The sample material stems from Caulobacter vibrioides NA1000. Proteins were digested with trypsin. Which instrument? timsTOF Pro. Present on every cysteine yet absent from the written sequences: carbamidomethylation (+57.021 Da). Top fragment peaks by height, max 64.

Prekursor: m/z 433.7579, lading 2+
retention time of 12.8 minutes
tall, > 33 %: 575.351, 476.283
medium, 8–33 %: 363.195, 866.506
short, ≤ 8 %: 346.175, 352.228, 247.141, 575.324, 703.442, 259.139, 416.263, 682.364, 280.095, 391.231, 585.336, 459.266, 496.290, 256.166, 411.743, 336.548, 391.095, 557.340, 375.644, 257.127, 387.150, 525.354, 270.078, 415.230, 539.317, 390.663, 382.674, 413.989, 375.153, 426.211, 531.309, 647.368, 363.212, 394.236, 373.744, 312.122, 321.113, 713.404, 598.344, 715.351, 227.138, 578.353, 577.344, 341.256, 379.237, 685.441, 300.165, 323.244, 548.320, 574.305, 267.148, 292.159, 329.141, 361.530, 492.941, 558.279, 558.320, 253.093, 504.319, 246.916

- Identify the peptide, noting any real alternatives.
  YKVISTR, near certain, 99%

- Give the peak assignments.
  m/z 259.14: y2-NH3
m/z 341.26: int KVI
m/z 346.18: y3-NH3
m/z 352.23: y6^2
m/z 363.20: y3
m/z 391.23: b3
m/z 476.28: y4
m/z 504.32: b4
m/z 557.34: y5-H2O
m/z 558.32: y5-NH3
m/z 575.35: y5
m/z 685.44: y6-H2O
m/z 703.44: y6
m/z 866.51: parent

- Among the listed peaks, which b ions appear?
  b3 and b4.

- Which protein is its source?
  ABC transporter ATP-binding protein (CCNA_03681, A0A0H3CDR3), residues 244 to 250.

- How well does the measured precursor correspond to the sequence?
  From the calculated m/z, 433.7584, an error of -1.0 ppm follows.

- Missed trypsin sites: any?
  No cut occurred after K2, so the count is 1.